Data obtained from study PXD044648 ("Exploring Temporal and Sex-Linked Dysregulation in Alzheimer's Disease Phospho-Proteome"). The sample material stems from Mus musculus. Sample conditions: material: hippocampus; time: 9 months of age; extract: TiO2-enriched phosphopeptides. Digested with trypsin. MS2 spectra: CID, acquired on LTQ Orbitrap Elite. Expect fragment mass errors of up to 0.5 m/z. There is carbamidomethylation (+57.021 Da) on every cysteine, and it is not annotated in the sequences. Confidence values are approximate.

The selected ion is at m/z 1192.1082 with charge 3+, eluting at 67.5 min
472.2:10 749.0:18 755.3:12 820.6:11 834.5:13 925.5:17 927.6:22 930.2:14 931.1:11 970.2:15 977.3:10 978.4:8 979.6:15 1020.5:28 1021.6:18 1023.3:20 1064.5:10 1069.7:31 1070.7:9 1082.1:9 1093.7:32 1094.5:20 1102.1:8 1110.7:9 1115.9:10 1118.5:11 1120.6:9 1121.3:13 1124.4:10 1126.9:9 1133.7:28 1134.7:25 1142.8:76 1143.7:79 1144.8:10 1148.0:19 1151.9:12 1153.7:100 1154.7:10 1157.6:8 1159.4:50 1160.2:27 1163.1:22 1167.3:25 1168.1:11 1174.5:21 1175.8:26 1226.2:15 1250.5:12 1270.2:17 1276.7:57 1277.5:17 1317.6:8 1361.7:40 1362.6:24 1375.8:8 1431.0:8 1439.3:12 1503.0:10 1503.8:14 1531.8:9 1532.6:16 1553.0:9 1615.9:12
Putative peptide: GSAES(+79.97)PDEGITTT(+79.97)EGEGECEQT(+79.97)PEELEPVEK
Confidence: 40%
Competing matches: GSAES(+79.97)PDEGITT(+79.97)TEGEGECEQT(+79.97)PEELEPVEK (prob. 25%); GS(+79.97)AESPDEGITTT(+79.97)EGEGECEQT(+79.97)PEELEPVEK (prob. 10%); GS(+79.97)AESPDEGITT(+79.97)TEGEGECEQT(+79.97)PEELEPVEK (prob. 5%)
Precursor neutral mass: 3573.303 Da
Fragment assignments, taking the likeliest candidate:
* 1153.7 = b21-H2O²⁺
* 1276.7 = y21²⁺
* 1159.4 = prec-H3PO4³⁺
* 1361.7 = y23²⁺
* 1069.7 = y9
* 1020.5 = y17²⁺
* 1175.8 = y19²⁺
* 927.6 = y15²⁺
* 1163.1 = b21²⁺
* 1023.3 = b10
* 925.5 = b10-H3PO4
* 1532.6 = y26²⁺
* 1226.2 = y20²⁺
* 834.5 = y13²⁺
* 1250.5 = y10
* 1615.9 = y27²⁺
* 755.3 = b8-H3PO4
* 1503.0 = b27-H3PO4²⁺
* 1124.4 = b11
* 472.2 = y4
* 1070.7 = y9 M+1
* 1431.0 = b25²⁺
* 1317.6 = b24-H3PO4²⁺